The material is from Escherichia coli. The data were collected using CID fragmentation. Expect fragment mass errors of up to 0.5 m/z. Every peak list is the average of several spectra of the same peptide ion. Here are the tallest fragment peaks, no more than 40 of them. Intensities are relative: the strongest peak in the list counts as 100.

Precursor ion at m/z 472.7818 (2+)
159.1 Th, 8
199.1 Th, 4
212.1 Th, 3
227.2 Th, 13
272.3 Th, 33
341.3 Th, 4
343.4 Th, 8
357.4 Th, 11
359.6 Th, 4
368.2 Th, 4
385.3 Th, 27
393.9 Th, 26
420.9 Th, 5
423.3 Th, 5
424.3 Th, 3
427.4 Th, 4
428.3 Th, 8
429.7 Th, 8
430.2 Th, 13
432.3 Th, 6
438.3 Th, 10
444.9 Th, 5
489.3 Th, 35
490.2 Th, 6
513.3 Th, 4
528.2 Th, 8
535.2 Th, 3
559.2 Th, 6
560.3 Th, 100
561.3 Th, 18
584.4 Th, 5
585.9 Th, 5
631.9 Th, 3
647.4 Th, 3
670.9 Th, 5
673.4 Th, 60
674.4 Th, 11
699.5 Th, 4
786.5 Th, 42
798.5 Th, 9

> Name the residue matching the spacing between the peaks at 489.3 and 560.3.
Gap: 71.0 | Match: alanine (A) | Residue mass: 71.0

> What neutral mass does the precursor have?
943.549 Da; that is (m/z − 1.00728) times 2.

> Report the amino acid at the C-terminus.
K (lysine).

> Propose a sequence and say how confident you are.
#1 SALIAGWVK	99%

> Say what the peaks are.
560.3 y5 | 673.4 y6 | 786.5 y7 | 489.3 y4 | 272.3 b3 | 385.3 b4 | 393.9 y7 2+ | 561.3 y5 isotope | 674.4 y6 isotope | 438.3 b5-H2O | 798.5 b8 | 428.3 a5 | 429.7 y8 2+ | 490.2 y4 isotope | 432.3 y3 | 699.5 b7 | 513.3 b6

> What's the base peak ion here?
It is y5 at m/z 560.3: the last 5 residues (AGWVK), charge 1+.

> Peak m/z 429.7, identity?
You are looking at y8 2+ at m/z 429.7, which corresponds to the last 8 residues (ALIAGWVK), charge 2+.

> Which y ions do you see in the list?
y3, y4, y5, y6, y7 and y8.

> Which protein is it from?
HTH-type transcriptional regulator RutR (rutR, P0ACU2), residues 142 to 150.